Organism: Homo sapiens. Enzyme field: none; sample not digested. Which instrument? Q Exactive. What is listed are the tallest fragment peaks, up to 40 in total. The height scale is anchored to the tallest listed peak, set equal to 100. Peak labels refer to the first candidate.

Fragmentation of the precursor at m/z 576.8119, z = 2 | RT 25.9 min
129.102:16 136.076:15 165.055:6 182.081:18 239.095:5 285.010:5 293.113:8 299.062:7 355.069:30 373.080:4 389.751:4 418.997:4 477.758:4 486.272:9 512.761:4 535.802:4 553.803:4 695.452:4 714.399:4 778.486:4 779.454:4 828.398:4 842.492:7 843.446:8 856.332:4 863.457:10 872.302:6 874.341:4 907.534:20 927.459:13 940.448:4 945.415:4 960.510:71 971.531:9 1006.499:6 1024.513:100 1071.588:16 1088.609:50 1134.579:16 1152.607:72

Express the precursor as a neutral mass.
With 1.00728 as the proton mass, (m/z − 1.00728) × 2 = 1151.609 Da.

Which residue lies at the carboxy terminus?
Tyrosine [Y].

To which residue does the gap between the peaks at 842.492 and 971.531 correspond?
The interval measures 129.039 and matches glutamate (E), residue mass 129.043.

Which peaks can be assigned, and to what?
182.081 = y1 +Y, 828.398 = y6, 927.459 = y7 +V, 1024.513 = y8 +P, 512.761 = y8++, 695.452 = b6, 842.492 = b7 +M(+15.99), 971.531 = b8 +E, 486.272 = b8++, 293.113 = y2-H2O, 863.457 = y7-CH4SO, 960.510 = y8-CH4SO, 1006.499 = y8-H2O, 907.534 = b8-CH4SO, 477.758 = b8-NH3++, 1152.607 = parent, 714.399 = internal PVRITM(+15.99), 136.076 = immonium Y

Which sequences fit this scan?
1) KPVRITM(+15.99)EY [confident, 99%]